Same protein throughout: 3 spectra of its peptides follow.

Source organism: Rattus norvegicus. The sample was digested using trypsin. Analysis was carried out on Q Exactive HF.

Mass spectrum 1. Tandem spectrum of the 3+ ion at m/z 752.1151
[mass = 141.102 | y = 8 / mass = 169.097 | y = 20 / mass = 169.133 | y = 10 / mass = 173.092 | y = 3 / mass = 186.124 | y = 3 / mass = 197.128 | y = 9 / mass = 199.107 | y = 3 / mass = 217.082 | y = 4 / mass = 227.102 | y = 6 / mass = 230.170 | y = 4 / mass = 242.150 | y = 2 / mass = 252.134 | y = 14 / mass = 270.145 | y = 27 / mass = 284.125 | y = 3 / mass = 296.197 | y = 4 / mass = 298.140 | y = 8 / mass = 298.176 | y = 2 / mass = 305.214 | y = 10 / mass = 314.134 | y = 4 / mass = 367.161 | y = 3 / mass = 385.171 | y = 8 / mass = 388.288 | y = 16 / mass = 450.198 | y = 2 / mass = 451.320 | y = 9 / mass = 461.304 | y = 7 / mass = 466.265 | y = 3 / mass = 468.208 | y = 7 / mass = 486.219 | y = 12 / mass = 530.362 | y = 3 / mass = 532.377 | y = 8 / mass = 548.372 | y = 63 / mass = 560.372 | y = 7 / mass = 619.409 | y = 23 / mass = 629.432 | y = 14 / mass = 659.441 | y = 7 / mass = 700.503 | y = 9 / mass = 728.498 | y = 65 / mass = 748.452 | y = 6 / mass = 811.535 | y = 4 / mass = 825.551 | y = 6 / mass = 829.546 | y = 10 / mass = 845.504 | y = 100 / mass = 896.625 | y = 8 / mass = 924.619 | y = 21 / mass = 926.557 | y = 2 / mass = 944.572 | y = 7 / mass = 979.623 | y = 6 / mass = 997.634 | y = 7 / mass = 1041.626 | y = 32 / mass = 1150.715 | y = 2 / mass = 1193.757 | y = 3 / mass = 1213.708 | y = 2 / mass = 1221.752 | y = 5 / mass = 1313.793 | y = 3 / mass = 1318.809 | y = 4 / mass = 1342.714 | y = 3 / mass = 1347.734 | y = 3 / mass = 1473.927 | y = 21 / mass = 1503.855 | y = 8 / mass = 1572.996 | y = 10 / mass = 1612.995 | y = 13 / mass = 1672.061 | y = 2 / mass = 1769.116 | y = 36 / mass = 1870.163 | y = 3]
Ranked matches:
1. TDPATPVVK[TMTpro]PVPEAPK[TMTpro] 99%
Fragment annotation:
141.102 int PA-CO
169.097 int PA
169.133 int PV-CO
173.092 int AT
197.128 int PV
199.107 int TP
217.082 b2
227.102 int PE
252.134 int PAT-H2O
270.145 int PAT
284.125 int DPA
296.197 int PVV
298.140 int PEA
298.176 int TPV
305.214 tag ion
314.134 b3
367.161 b4-H2O
385.171 b4
451.320 y1
466.265 int PATPV
468.208 b5-H2O
486.219 b5
530.362 y2-H2O
532.377 int VK[TMTpro]
548.372 y2
619.409 y3
629.432 int VK[TMTpro]P
728.498 int PVVK[TMTpro]
748.452 y4
825.551 int PVVK[TMTpro]P
845.504 y5
924.619 int PVVK[TMTpro]PV
926.557 y6-H2O
944.572 y6
1041.626 y7
1213.708 b9
1473.927 y8
1572.996 y9
1672.061 y10
1769.116 y11
1870.163 y12

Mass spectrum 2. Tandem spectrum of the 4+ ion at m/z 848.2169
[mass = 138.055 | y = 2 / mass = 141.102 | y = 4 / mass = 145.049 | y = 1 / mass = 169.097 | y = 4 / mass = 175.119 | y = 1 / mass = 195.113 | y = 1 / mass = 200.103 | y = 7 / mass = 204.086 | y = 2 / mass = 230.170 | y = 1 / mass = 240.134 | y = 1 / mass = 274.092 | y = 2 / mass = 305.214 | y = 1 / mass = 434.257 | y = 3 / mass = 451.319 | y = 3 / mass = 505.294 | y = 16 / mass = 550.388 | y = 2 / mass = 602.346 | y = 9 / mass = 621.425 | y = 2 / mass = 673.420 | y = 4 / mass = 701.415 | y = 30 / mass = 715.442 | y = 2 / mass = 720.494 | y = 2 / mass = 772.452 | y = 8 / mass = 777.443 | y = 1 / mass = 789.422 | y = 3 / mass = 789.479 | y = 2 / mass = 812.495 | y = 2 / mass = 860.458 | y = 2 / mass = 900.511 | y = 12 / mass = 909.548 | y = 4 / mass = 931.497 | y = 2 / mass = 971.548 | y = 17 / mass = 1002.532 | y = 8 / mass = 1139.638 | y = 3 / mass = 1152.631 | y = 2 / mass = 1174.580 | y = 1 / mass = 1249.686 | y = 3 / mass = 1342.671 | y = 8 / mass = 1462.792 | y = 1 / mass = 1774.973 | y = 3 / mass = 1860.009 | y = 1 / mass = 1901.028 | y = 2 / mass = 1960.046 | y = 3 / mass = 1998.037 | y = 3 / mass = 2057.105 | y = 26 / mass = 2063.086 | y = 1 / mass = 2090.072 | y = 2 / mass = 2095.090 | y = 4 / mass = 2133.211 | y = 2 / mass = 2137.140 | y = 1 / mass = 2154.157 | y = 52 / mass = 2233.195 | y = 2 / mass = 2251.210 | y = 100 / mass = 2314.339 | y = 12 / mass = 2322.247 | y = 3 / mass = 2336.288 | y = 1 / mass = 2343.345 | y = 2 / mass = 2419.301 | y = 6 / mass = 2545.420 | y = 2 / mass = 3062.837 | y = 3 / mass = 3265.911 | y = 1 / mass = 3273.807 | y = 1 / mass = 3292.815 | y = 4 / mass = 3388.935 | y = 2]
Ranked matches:
1. [TMTpro]-EAPVAQAPAPPPGQK[TMTpro]PAGDAAAGSGSGVLGR 99%
Fragment annotation:
141.102 int AP-CO
169.097 int AP
175.119 y1
195.113 int PP
200.103 int AQ
240.134 int APA
305.214 tag ion
434.257 b1
505.294 b2
602.346 b3
673.420 a4
701.415 b4
715.442 int PGQK[TMTpro]
772.452 b5
789.422 y9
812.495 int PPGQK[TMTpro]
860.458 y10
900.511 b6
909.548 int PPPGQK[TMTpro]
931.497 y11
971.548 b7
1002.532 y12
1139.638 b9
1152.631 y23-H2O++
1174.580 y14
1342.671 y16
1774.973 y17
1960.046 y19
2057.105 y20
2137.140 y21-NH3
2154.157 y21
2233.195 y22-H2O
2251.210 y22
2322.247 y23
2419.301 y24

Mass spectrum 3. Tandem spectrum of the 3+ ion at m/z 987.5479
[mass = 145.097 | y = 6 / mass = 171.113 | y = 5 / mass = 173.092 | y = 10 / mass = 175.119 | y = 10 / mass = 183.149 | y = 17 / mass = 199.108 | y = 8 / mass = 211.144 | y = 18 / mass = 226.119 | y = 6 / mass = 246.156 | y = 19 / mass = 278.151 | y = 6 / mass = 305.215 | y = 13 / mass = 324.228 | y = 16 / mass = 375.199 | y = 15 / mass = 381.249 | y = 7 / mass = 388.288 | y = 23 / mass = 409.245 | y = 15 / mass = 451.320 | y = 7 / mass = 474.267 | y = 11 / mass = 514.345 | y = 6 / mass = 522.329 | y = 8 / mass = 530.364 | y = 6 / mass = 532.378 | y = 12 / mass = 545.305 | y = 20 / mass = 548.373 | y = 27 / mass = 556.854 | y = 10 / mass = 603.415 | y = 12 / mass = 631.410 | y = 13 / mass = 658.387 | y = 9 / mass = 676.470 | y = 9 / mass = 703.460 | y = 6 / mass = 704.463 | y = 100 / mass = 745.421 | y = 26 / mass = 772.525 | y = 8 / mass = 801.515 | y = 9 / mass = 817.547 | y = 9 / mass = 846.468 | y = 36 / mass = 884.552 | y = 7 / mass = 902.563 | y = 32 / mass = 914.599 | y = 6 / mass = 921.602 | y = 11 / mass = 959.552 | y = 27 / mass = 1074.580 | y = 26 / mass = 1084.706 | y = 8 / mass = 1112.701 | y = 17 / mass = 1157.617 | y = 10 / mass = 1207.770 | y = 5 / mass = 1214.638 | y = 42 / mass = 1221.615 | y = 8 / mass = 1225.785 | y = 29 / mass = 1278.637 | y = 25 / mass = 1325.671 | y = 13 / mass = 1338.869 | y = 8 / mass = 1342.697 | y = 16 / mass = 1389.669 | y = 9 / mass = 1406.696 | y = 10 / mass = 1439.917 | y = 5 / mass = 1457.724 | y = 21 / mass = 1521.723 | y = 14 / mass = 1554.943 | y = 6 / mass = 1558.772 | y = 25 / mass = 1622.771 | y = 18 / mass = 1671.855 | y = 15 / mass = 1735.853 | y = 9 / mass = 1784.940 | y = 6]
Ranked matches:
1. TAVK[TMTpro]PTPIILTDQGM[Oxidation]DLTSLAVEAR 99%
Fragment annotation:
145.097 a2
171.113 int AV
173.092 b2
175.119 y1
183.149 int PI-CO
199.108 int PT
211.144 int PI
246.156 y2
305.215 tag ion
324.228 int PII
375.199 y3
409.245 int PTPI
474.267 y4
522.329 int PTPII
530.364 int K[TMTpro]P
532.378 int VK[TMTpro]
545.305 y5
556.854 b8++
603.415 int AVK[TMTpro]
631.410 int K[TMTpro]PT
658.387 y6
676.470 a4
704.463 b4
745.421 y7
801.515 b5
846.468 y8
884.552 b6-H2O
902.563 b6
959.552 y9
1074.580 y10
1084.706 a8
1112.701 b8
1157.617 y11-CH4SO
1207.770 b9-H2O
1214.638 y12-CH4SO
1221.615 y11
1225.785 b9
1278.637 y12
1338.869 b10
1342.697 y13-CH4SO
1389.669 y13-NH3
1406.696 y13
1439.917 b11
1457.724 y14-CH4SO
1521.723 y14
1554.943 b12
1558.772 y15-CH4SO
1622.771 y15
1671.855 y16-CH4SO
1735.853 y16
1784.940 y17-CH4SO

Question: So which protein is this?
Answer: Protein bassoon (Bsn, O88778).